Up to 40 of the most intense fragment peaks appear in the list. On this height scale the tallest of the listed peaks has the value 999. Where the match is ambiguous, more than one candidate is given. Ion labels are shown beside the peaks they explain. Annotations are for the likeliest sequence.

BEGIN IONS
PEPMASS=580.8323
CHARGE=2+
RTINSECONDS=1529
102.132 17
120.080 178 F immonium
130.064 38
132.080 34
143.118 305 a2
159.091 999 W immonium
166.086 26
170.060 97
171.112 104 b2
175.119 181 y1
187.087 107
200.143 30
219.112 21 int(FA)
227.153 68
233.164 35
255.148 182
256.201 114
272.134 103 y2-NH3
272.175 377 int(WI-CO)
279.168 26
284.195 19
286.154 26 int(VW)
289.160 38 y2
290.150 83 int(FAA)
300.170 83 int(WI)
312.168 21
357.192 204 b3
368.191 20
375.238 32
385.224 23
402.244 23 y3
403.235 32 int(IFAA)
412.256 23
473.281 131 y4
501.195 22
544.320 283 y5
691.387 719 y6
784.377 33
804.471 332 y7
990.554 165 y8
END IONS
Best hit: AVWIFAAINR (99%)
PTMs: none; Calculated monoisotopic mass: 1159.6502 Da; Share of listed intensity explained: 82%; Bonds covered: 8 of 9; Source protein: NACHT, LRR and PYD domains-containing protein 3 (Nlrp3, Q8R4B8); Species: Mus musculus; Neutral mass: 1159.650 Da

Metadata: Sample species: Mus musculus. Cleaved with trypsin. Peptides were fragmented with HCD and the spectra were recorded on Q Exactive HF.